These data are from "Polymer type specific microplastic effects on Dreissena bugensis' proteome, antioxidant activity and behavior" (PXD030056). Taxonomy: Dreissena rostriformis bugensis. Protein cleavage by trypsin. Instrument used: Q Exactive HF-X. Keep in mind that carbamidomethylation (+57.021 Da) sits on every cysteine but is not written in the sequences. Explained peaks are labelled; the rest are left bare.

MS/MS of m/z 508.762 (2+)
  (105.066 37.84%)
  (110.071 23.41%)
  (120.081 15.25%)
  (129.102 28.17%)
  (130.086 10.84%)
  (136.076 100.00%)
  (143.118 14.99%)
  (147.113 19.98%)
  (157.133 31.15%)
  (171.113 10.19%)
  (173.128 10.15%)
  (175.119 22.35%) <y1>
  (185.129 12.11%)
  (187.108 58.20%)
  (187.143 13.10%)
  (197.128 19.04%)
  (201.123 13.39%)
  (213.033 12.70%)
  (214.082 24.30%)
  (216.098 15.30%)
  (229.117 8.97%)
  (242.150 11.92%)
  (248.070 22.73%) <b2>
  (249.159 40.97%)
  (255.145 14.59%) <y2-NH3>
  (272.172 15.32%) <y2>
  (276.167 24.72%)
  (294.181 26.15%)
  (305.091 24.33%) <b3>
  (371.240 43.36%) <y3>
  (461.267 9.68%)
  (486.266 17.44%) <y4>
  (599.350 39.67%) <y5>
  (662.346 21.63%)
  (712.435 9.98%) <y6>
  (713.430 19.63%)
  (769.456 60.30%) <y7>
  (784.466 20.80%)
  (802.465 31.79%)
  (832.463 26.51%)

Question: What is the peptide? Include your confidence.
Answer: SCGILDVPR - very strong, 99%

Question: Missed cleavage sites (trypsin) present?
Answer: None were missed.

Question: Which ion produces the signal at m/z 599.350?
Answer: Peak m/z 599.350 -> y5: the last 5 residues (LDVPR), charge 1+.

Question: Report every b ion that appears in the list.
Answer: b2 and b3.